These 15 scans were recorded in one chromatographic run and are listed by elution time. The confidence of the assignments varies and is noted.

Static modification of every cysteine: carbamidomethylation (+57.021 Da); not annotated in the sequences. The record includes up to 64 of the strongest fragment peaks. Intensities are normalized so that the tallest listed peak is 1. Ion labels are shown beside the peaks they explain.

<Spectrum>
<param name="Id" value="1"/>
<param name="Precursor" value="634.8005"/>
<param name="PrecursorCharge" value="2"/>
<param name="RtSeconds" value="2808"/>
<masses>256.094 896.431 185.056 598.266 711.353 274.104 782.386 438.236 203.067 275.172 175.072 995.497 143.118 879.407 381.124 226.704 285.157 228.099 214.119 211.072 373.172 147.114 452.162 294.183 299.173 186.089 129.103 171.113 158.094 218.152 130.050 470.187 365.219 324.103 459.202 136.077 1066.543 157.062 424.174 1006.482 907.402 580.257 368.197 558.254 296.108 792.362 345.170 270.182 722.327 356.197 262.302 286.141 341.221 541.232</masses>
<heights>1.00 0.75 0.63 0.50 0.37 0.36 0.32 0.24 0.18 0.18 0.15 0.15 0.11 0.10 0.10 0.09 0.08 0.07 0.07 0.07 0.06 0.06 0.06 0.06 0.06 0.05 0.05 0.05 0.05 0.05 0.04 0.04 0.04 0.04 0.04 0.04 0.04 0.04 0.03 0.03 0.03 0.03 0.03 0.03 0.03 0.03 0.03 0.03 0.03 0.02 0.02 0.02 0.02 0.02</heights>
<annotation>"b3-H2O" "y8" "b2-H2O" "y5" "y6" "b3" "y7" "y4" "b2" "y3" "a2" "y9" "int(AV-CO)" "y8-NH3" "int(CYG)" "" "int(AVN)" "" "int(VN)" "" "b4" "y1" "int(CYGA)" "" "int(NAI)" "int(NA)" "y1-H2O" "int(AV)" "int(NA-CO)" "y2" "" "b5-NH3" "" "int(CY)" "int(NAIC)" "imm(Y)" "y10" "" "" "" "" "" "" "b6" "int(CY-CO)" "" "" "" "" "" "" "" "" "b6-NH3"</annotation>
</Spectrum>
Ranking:
1. DSAVNAICYGAK (confident)
Chemical formula: C53H85N15O19S
Theoretical neutral mass: 1267.5867 Da
Intensity explained: 89%

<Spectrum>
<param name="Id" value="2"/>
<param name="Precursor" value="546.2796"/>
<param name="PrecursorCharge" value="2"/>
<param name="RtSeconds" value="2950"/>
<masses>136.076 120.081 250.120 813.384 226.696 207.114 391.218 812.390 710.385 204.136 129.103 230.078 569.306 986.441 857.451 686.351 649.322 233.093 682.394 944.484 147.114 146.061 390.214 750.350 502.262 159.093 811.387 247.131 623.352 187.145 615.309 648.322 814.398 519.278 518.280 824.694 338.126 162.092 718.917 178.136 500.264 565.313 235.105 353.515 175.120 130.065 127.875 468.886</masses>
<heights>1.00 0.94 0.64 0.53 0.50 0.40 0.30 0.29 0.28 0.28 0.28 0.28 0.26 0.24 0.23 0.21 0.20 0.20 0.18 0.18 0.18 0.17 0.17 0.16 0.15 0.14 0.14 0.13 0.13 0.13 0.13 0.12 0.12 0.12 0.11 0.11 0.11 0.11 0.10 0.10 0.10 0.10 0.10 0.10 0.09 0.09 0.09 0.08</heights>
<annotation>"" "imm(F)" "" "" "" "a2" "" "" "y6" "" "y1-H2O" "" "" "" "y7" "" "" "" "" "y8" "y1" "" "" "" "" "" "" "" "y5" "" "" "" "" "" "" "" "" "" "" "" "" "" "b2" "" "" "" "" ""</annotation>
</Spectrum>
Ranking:
1. FSFSFSNKK (confident)
Chemical formula: C52H74N12O14
Theoretical neutral mass: 1090.5447 Da
Intensity explained: 25%

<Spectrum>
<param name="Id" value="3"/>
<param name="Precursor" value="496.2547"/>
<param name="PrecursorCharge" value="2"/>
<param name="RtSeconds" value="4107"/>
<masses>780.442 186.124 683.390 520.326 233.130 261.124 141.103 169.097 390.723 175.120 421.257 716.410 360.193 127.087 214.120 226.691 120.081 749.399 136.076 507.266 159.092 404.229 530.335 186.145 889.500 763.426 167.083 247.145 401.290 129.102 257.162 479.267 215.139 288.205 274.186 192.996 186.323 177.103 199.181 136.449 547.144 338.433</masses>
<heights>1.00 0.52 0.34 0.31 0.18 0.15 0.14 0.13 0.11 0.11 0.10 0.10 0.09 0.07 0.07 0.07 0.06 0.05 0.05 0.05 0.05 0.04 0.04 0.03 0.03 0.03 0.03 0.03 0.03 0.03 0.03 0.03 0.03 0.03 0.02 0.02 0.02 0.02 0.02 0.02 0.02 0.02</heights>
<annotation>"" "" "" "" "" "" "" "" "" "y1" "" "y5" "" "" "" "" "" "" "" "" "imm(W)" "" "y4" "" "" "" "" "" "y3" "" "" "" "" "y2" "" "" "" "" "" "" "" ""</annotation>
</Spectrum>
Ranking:
1. QM[Oxidation]WEILR (fairly confident)
Chemical formula: C44H70N12O12S
Theoretical neutral mass: 990.4957 Da
Intensity explained: 8%

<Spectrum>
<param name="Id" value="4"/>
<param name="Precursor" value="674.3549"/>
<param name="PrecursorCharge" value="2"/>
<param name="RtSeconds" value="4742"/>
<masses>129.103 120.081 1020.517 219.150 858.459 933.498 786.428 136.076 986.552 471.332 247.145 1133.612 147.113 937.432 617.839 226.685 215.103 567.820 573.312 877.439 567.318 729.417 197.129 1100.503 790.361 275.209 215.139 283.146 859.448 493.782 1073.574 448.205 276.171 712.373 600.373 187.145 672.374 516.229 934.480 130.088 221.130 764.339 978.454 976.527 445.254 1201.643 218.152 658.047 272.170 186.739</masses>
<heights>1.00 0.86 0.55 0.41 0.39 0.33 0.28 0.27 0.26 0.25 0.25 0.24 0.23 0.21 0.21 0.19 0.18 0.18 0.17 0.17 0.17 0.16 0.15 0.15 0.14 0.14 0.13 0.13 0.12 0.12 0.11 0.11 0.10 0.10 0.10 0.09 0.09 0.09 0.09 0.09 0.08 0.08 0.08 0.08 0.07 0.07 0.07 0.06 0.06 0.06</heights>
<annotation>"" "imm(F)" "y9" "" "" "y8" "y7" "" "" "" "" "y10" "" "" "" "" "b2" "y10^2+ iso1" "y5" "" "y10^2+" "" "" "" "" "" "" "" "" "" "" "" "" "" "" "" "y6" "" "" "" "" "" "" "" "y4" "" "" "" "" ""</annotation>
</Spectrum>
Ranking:
1. VDISFNVQNGVR (confident)
Chemical formula: C58H94N18O19
Theoretical neutral mass: 1346.6943 Da
Intensity explained: 32%

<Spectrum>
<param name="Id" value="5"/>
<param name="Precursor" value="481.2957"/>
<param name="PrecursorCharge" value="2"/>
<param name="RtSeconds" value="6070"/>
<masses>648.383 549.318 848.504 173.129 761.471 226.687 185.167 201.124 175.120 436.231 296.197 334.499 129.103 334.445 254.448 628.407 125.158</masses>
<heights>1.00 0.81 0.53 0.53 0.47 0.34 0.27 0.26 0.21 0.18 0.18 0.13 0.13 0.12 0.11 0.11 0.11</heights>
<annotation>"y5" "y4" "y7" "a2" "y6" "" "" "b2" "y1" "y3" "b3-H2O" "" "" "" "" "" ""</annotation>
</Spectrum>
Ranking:
1. LSLVLNFR (confident)
Chemical formula: C45H76N12O11
Theoretical neutral mass: 960.5757 Da
Intensity explained: 76%

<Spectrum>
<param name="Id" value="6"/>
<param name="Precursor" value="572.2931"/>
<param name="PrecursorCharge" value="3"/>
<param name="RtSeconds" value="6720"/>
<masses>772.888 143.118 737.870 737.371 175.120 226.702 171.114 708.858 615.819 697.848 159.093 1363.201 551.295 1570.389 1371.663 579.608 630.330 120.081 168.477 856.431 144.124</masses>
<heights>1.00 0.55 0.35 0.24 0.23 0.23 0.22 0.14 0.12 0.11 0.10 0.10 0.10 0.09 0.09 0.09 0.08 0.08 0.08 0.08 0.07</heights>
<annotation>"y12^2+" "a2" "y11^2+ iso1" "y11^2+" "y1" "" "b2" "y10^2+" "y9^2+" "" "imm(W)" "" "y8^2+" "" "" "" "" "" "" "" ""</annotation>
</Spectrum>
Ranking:
1. AVAGWEEVLRWQDR (fairly confident)
Chemical formula: C77H115N23O22
Theoretical neutral mass: 1713.8587 Da
Intensity explained: 74%

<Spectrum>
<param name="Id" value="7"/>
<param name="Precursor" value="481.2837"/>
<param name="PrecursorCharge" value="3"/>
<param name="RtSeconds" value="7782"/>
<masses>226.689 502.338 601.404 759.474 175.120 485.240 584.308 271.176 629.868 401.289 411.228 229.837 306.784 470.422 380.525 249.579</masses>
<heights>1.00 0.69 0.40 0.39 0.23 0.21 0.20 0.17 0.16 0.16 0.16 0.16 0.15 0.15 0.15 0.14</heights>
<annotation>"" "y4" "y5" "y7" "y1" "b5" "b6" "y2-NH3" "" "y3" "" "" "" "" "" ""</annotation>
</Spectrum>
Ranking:
1. ADVQAVVSAVTLLR (confident)
Chemical formula: C63H112N18O20
Theoretical neutral mass: 1440.8300 Da
Intensity explained: 54%

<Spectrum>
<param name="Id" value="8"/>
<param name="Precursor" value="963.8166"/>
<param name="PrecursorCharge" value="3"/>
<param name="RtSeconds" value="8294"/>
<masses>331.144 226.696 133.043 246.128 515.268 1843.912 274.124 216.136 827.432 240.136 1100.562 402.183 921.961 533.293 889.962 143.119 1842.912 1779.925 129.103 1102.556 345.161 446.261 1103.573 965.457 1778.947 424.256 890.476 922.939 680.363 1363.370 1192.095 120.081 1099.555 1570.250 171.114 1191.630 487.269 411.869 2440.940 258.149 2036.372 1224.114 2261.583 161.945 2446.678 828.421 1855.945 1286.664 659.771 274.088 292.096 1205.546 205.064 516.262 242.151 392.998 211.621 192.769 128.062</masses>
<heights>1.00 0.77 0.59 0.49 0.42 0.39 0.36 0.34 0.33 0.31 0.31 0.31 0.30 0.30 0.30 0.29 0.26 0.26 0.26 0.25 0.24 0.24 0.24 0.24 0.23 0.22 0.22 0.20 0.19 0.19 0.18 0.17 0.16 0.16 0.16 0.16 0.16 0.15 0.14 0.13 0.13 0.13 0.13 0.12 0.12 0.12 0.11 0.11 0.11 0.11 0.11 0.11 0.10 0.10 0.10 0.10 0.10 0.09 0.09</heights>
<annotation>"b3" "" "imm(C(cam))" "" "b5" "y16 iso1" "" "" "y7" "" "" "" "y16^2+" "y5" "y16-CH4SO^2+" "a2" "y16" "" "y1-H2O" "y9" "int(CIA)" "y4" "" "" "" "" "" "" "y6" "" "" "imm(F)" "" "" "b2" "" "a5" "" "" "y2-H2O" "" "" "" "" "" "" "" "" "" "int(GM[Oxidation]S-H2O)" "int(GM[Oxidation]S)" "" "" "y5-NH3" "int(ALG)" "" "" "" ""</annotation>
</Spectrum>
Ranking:
1. GICIALGM[Oxidation]SKPPANITM[Oxidation]FQFFSGIEK (fairly confident)
Chemical formula: C130H205N31O37S3
Theoretical neutral mass: 2888.4275 Da
Intensity explained: 47%

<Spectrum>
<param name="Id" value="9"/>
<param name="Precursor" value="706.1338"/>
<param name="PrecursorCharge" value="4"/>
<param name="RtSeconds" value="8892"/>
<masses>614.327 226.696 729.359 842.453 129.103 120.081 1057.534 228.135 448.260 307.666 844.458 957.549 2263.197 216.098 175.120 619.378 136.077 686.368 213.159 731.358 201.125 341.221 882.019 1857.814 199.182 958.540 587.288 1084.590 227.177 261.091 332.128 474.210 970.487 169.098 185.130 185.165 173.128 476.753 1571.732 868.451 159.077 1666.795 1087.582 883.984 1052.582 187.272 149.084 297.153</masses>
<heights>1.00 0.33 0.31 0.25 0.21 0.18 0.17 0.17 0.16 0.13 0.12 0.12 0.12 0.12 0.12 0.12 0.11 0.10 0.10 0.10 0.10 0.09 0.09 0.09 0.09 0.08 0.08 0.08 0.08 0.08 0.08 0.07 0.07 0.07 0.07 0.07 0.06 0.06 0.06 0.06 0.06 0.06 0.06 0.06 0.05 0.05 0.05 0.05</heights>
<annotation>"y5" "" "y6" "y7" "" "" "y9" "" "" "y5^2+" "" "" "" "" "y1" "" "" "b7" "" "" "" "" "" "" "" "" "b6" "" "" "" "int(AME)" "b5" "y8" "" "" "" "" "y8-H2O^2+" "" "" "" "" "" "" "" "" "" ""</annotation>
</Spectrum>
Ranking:
1. AAMEALVVEVTKQPAIISQLDPVNER (fairly confident)
Chemical formula: C123H209N33O40S
Theoretical neutral mass: 2820.5055 Da
Intensity explained: 41%

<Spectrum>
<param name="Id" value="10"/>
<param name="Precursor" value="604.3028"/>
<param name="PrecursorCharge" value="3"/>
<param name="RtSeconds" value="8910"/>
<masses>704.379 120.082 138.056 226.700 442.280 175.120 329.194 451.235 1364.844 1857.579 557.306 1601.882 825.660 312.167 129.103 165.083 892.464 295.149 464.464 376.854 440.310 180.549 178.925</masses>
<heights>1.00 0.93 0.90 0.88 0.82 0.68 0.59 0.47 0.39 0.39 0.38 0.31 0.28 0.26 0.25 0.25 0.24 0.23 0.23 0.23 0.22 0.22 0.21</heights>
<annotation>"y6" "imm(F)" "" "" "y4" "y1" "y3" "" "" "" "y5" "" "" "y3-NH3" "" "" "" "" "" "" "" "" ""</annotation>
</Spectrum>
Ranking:
1. LSAFFGNCPIFDIPGR (fairly confident)
Chemical formula: C84H123N21O22S
Theoretical neutral mass: 1809.8872 Da
Intensity explained: 45%

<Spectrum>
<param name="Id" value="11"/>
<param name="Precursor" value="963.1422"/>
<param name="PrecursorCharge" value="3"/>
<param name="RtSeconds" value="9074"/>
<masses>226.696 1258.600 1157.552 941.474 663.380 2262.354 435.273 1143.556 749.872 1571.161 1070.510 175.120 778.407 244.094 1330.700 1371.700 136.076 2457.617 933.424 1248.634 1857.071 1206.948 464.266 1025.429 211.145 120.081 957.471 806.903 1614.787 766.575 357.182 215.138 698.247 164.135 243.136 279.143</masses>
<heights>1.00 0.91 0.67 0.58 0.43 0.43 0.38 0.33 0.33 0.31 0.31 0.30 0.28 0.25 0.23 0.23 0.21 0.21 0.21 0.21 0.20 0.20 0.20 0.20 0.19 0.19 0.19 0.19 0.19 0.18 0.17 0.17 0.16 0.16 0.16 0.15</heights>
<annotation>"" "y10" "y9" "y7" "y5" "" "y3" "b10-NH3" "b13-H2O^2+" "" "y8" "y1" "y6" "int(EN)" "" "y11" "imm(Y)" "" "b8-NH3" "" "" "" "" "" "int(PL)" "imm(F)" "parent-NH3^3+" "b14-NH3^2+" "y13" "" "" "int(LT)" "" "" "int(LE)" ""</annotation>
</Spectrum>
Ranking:
1. QTYGNTREPLLENLTSEYDLDLFR (fairly confident)
Chemical formula: C127H195N33O44
Theoretical neutral mass: 2886.4036 Da
Intensity explained: 63%

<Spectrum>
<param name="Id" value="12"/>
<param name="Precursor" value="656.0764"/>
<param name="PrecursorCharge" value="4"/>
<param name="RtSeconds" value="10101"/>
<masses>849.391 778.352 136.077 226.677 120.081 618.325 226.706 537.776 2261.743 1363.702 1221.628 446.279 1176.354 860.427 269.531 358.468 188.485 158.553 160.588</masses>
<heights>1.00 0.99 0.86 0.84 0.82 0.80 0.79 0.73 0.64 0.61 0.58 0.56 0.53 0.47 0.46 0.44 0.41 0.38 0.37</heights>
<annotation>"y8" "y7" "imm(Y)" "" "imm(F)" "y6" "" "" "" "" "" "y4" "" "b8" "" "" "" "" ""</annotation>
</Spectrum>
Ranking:
1. RPASEATFNVFYYLLACGDGTLR (tentative)

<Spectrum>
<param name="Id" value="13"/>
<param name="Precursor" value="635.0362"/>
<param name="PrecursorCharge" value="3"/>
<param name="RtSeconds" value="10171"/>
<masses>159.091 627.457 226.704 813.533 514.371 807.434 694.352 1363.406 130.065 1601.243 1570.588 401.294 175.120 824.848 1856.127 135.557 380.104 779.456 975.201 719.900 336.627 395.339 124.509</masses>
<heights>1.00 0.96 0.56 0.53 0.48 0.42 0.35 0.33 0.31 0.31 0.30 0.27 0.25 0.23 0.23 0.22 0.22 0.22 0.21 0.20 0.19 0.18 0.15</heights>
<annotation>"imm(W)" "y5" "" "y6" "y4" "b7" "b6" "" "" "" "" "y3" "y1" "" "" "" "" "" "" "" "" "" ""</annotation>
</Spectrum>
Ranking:
1. IQLHSDLPWWLILIR (confident)
Chemical formula: C93H143N23O20
Theoretical neutral mass: 1902.0880 Da
Intensity explained: 52%

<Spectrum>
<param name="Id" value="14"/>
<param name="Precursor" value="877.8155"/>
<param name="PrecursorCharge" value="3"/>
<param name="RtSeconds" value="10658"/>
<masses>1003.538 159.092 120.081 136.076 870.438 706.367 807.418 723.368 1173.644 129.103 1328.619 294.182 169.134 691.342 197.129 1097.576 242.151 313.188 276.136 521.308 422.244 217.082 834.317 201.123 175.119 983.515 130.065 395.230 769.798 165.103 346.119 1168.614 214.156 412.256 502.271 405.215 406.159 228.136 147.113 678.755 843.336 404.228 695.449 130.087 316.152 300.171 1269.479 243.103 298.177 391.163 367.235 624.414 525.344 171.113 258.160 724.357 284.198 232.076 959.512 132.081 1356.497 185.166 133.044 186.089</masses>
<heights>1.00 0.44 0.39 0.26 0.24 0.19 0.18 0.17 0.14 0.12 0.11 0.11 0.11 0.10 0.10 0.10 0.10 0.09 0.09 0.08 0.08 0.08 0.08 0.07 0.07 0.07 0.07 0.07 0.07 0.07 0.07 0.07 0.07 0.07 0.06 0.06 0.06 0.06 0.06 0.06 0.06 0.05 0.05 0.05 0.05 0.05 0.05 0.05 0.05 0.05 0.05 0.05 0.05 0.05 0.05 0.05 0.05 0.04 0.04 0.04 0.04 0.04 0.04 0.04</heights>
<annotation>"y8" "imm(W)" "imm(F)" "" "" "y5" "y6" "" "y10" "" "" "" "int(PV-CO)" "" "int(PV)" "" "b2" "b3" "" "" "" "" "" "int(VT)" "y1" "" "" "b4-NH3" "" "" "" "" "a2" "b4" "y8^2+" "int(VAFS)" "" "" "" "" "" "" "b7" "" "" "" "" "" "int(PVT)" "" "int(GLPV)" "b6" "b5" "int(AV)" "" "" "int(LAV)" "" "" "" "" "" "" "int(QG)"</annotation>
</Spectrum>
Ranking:
1. QLAVLVAFSSVTNQGLPVTPTFWR (fairly confident)
Chemical formula: C123H191N31O33
Theoretical neutral mass: 2630.4221 Da
Intensity explained: 54%
Probable co-eluting peptide: FQDMMGHGSDYSLSEVLWVCANLFSDVQFK [z=4] - y1 147.113, b2 276.136, y2 294.182, b3 391.163, y3 422.244, y4 521.308, y6 723.368, y7 870.438, b11 1269.479, b12 1356.497

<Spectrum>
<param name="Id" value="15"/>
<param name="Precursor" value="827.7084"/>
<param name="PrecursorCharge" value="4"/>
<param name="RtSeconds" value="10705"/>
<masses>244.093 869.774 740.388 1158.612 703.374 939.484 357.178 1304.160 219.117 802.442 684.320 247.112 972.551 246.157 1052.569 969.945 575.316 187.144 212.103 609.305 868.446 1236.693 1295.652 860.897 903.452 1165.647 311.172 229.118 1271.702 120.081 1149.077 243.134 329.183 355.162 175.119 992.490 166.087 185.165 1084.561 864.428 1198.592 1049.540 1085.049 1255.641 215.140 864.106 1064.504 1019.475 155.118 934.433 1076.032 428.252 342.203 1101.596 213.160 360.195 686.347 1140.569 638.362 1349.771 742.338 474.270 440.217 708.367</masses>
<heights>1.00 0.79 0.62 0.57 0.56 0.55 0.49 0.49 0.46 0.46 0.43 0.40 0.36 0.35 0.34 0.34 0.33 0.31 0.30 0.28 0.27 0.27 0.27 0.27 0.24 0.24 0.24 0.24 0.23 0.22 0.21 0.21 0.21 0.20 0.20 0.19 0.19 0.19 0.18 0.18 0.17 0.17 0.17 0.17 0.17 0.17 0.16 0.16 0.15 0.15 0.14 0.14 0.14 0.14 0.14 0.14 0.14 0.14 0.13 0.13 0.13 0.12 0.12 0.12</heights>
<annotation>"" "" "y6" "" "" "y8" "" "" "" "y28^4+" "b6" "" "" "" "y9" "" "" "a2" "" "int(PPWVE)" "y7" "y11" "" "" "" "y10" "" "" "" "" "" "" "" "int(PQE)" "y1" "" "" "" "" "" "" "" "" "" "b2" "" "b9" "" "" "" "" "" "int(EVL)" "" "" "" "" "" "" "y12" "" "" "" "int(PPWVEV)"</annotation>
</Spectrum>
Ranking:
1. TIDPQEPPWVEVLVEILLALLAQPSHLMR (fairly confident)
Chemical formula: C153H247N37O42S
Theoretical neutral mass: 3306.8050 Da
Intensity explained: 28%

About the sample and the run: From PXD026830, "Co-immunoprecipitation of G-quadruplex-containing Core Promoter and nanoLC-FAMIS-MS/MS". This one is from Homo sapiens. The study asks how G-quadruplex structures in core promoter DNA influence transcription by identifying nuclear proteins that bind a biotin-labeled G4-forming core promoter DNA. Pull-downs with HEK293T nuclear extract were done with or without the G4-stabilizing ligand TMPyP4 (20 µM). Sample details: strain: HEK293T; material: nuclear extract; extract: pull-down with biotinylated G4-containing core promoter DNA; treatment: TMPyP4; dose: 20 µM. The peptides come from proteins digested with trypsin. MS/MS on Orbitrap Exploris 480, fragmentation by HCD.